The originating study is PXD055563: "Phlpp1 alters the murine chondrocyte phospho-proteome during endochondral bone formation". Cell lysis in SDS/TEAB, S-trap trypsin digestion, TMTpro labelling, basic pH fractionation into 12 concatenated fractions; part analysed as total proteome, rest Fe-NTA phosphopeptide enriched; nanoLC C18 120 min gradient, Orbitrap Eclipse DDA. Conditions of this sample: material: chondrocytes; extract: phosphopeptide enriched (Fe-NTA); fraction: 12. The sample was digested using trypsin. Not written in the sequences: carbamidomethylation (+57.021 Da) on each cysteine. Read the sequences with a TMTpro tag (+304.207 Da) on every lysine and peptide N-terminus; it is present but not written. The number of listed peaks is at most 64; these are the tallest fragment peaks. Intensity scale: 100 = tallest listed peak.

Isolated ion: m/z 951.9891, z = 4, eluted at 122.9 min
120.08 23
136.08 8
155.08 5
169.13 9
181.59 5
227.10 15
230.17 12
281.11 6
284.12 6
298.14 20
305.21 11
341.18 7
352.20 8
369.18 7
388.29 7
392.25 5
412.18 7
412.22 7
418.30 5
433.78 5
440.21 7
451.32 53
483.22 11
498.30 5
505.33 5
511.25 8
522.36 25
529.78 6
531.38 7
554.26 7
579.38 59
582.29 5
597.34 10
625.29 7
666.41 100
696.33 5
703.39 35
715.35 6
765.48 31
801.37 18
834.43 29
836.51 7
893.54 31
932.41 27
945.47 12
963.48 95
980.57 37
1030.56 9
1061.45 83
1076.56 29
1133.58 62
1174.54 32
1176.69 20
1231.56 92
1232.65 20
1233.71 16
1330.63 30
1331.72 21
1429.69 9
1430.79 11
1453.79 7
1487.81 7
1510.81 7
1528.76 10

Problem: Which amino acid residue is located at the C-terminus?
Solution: Lysine, written K.

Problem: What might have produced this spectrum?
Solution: SLS(ph)EMELGVVVGGPEAAAAAAGGYGPVSGAVSGAK (secure)

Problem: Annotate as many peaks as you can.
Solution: 451.32 y1 | 522.36 y2 | 579.38 y3 | 666.41 y4 | 765.48 y5 | 836.51 y6 | 893.54 y7 | 980.57 y8 | 1176.69 y10 | 1233.71 y11 | 1453.79 y13 | 1510.81 y14 | 392.25 b1 | 505.33 b2 | 801.37 b4 | 932.41 b5 | 1061.45 b6 | 1174.54 b7 | 1231.56 b8 | 1330.63 b9 | 1429.69 b10 | 1528.76 b11 | 703.39 b4-H3PO4 | 834.43 b5-H3PO4 | 963.48 b6-H3PO4 | 1076.56 b7-H3PO4 | 1133.58 b8-H3PO4 | 1232.65 b9-H3PO4 | 1331.72 b10-H3PO4 | 1430.79 b11-H3PO4 | 1487.81 b12-H3PO4 | 155.08 GP internal | 227.10 PE internal | 284.12 GPE internal | 298.14 PEA internal | 341.18 GPVS internal | 369.18 PEAA internal | 412.22 PVSGA internal | 440.21 PEAAA internal | 511.25 PEAAAA internal | 136.08 immonium Y | 305.21 cleaved tag

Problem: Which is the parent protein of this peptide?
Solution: Serum response factor (Srf, Q9JM73), residues 97 to 131.

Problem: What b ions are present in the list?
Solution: b1, b2, b4, b5, b6, b7, b8, b9, b10 and b11.

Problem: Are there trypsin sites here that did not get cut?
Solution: Count: 0.